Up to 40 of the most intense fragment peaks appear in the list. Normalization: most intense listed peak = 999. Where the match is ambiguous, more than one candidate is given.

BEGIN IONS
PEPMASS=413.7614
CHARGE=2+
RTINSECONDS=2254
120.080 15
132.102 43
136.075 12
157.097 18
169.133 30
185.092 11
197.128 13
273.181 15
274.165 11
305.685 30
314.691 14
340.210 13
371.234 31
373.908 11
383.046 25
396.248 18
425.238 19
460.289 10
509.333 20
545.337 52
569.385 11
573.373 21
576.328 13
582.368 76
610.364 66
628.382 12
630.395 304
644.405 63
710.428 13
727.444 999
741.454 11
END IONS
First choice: VPGLRSVV (prob. 99%)
Cleavages seen: 5 of 7 | Protein: tRNA (guanine(26)-N(2))-dimethyltransferase (TRMT1, Q9NXH9) | Residues: 174-181 | Precursor neutral mass: 825.508 Da | Order taken from the database: R5-S6
Annotation:
169.133 → a2+
197.128 → b2+
305.685 → b6++
460.289 → y4+
573.373 → y5+
582.368 → a6+
610.364 → b6+
630.395 → y6+
710.428 → y7-NH3+
727.444 → y7+

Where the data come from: The material is from Homo sapiens. The peptides were not produced by a protease digestion step. The instrument in this experiment was Q Exactive.